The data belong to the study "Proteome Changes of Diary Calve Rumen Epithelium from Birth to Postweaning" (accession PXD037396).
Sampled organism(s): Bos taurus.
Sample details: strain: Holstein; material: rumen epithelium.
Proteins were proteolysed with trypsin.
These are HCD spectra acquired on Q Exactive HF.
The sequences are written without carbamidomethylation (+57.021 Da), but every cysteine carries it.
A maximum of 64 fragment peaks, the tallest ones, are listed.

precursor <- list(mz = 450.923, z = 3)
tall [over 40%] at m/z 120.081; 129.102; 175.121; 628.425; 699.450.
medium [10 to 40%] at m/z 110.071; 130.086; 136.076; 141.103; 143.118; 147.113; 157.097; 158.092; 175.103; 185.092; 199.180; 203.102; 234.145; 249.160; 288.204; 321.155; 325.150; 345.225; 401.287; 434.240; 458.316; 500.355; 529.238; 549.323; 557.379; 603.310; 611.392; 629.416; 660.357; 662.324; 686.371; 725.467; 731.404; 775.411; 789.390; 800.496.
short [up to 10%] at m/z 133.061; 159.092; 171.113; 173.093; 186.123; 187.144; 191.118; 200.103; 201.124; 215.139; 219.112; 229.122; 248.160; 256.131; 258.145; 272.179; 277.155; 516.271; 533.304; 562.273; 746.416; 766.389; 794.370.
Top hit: GREEGPPAVIVAR - 0.99
PTMs: none
Monoisotopic mass: 1349.7415 Da
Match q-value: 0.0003
Neutral mass: 1349.747 Da
Assignments:
158.092  y1-NH3
175.121  y1
345.225  y3
458.316  y4
529.238  b5
557.379  y5
611.392  y6-NH3
628.425  y6
725.467  y7
766.389  a8
794.370  b8
Probably co-isolated: TTAQVLIR, charge 2, m/z 451.28; its peaks: b2 203.102, y2 288.204, y3 401.287, y4 500.355, y6 699.450, y7 800.496